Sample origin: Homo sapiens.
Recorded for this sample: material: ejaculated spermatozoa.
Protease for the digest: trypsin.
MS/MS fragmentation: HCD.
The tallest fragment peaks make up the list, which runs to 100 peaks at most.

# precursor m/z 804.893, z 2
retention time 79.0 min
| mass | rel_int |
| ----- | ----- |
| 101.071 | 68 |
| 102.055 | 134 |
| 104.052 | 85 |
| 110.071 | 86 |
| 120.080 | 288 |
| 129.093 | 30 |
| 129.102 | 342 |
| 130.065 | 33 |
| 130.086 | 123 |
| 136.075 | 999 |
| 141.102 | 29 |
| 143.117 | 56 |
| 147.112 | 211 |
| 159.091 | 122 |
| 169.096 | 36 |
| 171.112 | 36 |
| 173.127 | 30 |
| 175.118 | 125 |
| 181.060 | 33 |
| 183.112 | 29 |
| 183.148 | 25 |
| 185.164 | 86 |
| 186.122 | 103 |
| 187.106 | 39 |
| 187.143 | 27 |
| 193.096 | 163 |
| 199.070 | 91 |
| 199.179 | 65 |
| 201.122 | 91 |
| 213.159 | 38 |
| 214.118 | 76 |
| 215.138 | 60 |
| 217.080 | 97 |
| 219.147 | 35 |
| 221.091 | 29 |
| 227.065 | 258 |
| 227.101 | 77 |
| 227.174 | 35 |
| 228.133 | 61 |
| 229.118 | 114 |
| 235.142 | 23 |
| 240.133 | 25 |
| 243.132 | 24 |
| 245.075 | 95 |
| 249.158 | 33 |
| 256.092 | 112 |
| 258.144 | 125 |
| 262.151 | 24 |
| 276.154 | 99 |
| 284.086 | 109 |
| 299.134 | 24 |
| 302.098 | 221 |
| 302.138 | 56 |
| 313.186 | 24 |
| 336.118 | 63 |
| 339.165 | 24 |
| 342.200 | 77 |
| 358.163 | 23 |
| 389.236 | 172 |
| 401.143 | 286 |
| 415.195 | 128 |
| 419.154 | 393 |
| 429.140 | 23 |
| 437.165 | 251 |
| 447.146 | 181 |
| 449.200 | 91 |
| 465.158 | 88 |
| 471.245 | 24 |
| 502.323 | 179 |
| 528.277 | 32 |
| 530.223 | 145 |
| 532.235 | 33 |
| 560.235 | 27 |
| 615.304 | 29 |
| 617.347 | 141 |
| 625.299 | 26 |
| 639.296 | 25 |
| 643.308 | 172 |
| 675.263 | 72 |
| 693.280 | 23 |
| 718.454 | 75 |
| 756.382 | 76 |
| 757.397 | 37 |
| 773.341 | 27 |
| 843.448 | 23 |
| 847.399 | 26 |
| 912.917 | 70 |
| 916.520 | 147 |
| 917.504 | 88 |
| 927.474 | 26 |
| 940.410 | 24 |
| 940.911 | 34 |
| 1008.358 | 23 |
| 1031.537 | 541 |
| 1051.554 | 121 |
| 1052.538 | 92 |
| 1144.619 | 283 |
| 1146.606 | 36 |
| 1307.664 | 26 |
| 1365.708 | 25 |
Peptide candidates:
1. EDGYIDIWDLLEK - 0.99
Modifications: none
Theoretical neutral mass: 1607.7719 Da
Bonds covered: 10 of 12
From protein: Dynein axonemal intermediate chain 3 (DNAI3, Q8IWG1)
Species: Homo sapiens
Precursor neutral mass: 1607.771 Da
Residues whose order the peaks leave open: E1-D2, I7-W8
What each peak is:
102.055	a1
129.102	y1-18
130.086	y1-17
136.075	Imm-Y
147.112	y1
159.091	Imm-W
193.096	GY-28 internal
199.179	LL-28 internal
201.122	ID-28 internal
215.138	LE-28 internal
217.080	a2
221.091	GY internal
227.065	b2-18
227.174	LL internal
229.118	ID internal
243.132	LE internal
245.075	b2
258.144	y2-18
276.154	y2
284.086	b3-18
302.098	b3
336.118	DGY internal
342.200	IDI internal
389.236	y3
415.195	DIW internal
437.165	a4
447.146	b4-18
449.200	DGYI internal
465.158	b4
471.245	DLLE internal
502.323	y4
528.277	IDIW internal
530.223	DIWD internal
560.235	b5-18
617.347	y5
675.263	b6-18
693.280	b6
916.520	y7
1031.537	y8
1144.619	y9
1307.664	y10